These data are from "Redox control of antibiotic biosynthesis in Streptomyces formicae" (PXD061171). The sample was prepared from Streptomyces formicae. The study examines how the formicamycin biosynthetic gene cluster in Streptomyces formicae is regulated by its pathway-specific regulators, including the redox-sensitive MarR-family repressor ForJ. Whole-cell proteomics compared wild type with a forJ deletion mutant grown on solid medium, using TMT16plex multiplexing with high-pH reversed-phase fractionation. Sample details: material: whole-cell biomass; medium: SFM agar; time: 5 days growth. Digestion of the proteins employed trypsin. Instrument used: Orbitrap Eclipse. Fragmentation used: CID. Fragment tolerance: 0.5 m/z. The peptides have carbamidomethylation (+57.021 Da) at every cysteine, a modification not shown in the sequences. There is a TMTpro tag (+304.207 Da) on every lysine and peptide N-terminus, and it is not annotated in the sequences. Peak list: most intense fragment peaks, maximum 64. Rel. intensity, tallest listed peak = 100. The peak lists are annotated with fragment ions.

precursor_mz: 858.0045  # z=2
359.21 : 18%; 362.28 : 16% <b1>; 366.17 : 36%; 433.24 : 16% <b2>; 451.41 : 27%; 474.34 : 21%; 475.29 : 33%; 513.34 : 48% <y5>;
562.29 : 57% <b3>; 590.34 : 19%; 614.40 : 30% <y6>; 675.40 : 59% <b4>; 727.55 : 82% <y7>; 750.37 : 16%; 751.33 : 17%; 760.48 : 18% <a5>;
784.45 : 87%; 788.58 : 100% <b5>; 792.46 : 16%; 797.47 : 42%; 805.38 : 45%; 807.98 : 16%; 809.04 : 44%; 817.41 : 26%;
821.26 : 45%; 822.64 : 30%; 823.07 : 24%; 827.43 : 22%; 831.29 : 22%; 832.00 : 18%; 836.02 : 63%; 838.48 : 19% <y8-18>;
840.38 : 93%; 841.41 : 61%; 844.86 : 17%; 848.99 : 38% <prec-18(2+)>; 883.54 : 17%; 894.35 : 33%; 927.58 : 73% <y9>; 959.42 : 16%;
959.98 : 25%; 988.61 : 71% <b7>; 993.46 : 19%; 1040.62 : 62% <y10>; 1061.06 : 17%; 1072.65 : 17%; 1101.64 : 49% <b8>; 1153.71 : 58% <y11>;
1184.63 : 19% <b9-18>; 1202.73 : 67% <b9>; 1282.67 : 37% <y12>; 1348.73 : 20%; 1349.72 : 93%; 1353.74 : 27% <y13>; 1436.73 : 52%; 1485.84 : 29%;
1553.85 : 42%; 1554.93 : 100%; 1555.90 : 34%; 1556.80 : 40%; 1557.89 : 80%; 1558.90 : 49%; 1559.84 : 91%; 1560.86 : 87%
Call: GAELLAELTPLAGR, almost certain, 99%
Chemical formula: C70[13C]7H132N18[15N]2O23
Error: -0.3 ppm
Bonds covered: 8 of 13
From protein: 2,5-dioxovalerate dehydrogenase (KY5_1790c, A0A291Q5J3)
Position in protein: 400-413
Taxon: Streptomyces formicae
Precursor neutral mass: 1713.994 Da